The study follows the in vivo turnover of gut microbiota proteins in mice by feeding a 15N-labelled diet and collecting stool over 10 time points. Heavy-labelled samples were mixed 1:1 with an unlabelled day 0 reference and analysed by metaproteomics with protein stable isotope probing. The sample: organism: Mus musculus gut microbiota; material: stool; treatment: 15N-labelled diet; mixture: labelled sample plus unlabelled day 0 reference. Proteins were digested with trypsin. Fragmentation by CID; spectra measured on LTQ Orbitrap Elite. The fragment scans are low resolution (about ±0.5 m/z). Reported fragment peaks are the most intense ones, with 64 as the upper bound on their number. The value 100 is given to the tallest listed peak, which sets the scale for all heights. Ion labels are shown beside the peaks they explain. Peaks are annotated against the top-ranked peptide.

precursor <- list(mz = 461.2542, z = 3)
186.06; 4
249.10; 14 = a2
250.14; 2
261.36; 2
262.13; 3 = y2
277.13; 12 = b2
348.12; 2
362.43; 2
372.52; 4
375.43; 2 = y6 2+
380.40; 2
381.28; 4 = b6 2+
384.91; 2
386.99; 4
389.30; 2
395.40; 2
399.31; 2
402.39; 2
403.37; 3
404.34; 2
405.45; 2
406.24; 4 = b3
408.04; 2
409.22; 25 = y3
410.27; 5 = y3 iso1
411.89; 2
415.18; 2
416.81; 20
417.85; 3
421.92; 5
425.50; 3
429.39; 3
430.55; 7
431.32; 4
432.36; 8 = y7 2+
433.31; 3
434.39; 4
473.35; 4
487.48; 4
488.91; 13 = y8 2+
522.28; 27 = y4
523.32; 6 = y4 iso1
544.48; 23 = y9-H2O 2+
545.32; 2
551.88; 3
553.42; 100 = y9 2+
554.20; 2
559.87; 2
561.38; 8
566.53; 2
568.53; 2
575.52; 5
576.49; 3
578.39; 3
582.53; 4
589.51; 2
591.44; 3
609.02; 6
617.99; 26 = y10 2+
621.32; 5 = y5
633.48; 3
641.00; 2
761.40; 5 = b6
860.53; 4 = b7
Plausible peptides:
1. FEEINKVLFSR [0.99]
Molecular formula: C64H100N16O18 | Mass error: +0.4 ppm | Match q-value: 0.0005 | Measured neutral mass: 1380.741 Da | Order not fixed by the main ion series: S10-R11